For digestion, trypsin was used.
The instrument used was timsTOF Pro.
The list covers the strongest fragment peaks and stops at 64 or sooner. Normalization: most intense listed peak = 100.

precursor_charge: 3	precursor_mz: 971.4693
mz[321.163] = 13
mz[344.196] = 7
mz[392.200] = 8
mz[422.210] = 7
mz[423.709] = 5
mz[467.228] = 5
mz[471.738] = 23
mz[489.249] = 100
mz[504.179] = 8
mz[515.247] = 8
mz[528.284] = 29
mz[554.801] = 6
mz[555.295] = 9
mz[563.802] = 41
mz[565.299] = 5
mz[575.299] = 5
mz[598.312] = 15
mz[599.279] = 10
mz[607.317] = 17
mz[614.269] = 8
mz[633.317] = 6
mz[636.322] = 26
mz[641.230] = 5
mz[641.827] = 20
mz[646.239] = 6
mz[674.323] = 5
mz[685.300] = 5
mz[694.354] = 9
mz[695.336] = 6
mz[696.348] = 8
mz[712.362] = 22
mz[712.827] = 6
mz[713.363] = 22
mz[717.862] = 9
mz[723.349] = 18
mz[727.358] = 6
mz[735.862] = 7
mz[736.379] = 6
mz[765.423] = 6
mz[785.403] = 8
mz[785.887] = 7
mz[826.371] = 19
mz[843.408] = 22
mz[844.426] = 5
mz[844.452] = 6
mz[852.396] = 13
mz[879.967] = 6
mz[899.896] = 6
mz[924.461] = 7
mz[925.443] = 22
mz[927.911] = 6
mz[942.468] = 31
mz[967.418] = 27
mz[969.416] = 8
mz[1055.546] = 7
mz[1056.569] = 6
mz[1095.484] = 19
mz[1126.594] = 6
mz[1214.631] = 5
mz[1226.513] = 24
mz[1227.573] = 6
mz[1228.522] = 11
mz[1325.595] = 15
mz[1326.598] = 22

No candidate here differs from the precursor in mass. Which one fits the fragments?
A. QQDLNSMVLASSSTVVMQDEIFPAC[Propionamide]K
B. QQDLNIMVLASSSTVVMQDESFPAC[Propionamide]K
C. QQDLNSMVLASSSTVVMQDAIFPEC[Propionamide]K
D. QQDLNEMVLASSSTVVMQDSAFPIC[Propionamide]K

(B)

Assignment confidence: near certain
Matched peaks:
- 321.163: y2
- 392.200: y3
- 467.228: b4-H2O
- 489.249: y4
- 504.179: internal MQDE
- 599.279: b5
- 636.322: y5
- 694.354: b6-H2O
- 695.336: b6-NH3
- 712.362: b6
- 712.827: y12++
- 723.349: y6
- 826.371: b7-NH3
- 843.408: b7
- 852.396: y7
- 924.461: b8-H2O
- 925.443: b8-NH3
- 942.468: b8
- 967.418: y8
- 1055.546: b9
- 1095.484: y9
- 1126.594: b10
- 1226.513: y10
- 1325.595: y11
- 1326.598: y11 iso1